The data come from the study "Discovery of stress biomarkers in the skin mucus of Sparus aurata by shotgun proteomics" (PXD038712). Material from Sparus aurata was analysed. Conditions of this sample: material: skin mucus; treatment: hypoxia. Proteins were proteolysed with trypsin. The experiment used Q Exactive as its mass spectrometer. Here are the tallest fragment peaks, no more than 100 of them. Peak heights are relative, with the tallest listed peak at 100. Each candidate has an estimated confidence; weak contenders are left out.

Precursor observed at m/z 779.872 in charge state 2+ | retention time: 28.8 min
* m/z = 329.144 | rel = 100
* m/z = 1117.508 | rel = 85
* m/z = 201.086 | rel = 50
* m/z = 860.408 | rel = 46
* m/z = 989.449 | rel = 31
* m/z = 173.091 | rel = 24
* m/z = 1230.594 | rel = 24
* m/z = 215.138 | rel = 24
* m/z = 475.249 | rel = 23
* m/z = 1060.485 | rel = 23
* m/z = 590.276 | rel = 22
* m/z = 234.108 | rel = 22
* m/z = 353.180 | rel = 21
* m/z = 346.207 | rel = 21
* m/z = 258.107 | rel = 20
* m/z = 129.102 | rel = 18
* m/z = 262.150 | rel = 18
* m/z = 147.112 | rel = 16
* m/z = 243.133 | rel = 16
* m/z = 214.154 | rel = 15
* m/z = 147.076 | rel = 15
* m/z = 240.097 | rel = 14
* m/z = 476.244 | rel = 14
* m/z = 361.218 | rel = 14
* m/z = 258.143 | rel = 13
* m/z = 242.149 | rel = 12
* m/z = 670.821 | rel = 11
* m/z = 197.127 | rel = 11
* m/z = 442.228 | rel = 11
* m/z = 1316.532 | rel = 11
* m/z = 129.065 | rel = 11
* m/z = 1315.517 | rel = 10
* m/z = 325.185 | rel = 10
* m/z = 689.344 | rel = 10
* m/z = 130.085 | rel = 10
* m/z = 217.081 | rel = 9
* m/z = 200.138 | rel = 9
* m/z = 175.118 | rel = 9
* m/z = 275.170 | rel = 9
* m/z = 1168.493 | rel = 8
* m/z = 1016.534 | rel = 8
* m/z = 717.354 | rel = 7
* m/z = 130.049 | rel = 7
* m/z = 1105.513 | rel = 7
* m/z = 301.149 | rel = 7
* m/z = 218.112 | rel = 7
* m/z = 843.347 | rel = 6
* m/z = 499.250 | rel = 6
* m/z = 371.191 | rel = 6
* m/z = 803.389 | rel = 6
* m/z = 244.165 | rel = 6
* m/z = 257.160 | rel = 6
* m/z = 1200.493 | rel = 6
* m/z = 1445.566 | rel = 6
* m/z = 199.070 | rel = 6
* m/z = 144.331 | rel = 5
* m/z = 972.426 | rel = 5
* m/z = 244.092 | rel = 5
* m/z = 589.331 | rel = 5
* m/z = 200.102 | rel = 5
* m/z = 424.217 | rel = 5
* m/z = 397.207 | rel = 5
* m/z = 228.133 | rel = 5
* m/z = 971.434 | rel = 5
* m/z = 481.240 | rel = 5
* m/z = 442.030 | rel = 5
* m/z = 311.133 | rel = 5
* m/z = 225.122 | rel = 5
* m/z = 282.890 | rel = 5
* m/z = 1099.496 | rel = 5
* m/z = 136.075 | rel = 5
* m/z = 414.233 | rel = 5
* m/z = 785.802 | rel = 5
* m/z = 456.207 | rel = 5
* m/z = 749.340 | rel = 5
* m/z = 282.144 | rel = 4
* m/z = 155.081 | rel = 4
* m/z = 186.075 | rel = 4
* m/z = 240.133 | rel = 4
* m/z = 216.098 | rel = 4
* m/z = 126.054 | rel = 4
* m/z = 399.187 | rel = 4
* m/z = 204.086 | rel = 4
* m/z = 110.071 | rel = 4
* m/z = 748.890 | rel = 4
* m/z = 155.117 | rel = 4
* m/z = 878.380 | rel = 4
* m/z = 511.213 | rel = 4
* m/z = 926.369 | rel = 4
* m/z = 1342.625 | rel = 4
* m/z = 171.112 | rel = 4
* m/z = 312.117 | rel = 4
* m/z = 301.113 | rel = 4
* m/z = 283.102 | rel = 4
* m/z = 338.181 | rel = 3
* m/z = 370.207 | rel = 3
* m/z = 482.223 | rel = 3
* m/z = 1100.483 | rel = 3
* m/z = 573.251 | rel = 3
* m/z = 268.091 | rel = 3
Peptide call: AEQLGAEGNVDEAQK (99%)
Modifications: none
Theoretical neutral mass: 1557.7271 Da
Share of listed intensity explained: 65%
Organism: Sparus aurata
Precursor neutral mass: 1557.729 Da
Assigned peaks: 147.112 -> y1 | 275.170 -> y2 | 346.207 -> y3 | 475.249 -> y4 | 590.276 -> y5 | 689.344 -> y6 | 803.389 -> y7 | 860.408 -> y8 | 989.449 -> y9 | 1060.485 -> y10 | 1117.508 -> y11 | 1230.594 -> y12 | 201.086 -> b2 | 329.144 -> b3 | 442.228 -> b4 | 499.250 -> b5 | 129.102 -> y1-H2O | 130.085 -> y1-NH3 | 257.160 -> y2-H2O | 258.143 -> y2-NH3 | 573.251 -> y5-NH3 | 971.434 -> y9-H2O | 972.426 -> y9-NH3 | 1099.496 -> y11-H2O | 1100.483 -> y11-NH3 | 670.821 -> y13-H2O++ | 311.133 -> b3-H2O | 312.117 -> b3-NH3 | 424.217 -> b4-H2O | 481.240 -> b5-H2O | 482.223 -> b5-NH3 | 173.091 -> a2 | 301.149 -> a3 | 414.233 -> a4 | 129.065 -> internal GA | 171.112 -> internal LG | 200.102 -> internal AQ | 214.154 -> internal QL-CO | 240.097 -> internal EQ-H2O | 242.149 -> internal QL | 258.107 -> internal EQ | 283.102 -> internal EGN-H2O | 301.113 -> internal EGN | 353.180 -> internal EQL-H2O | 370.207 -> internal QLGA | 371.191 -> internal EQL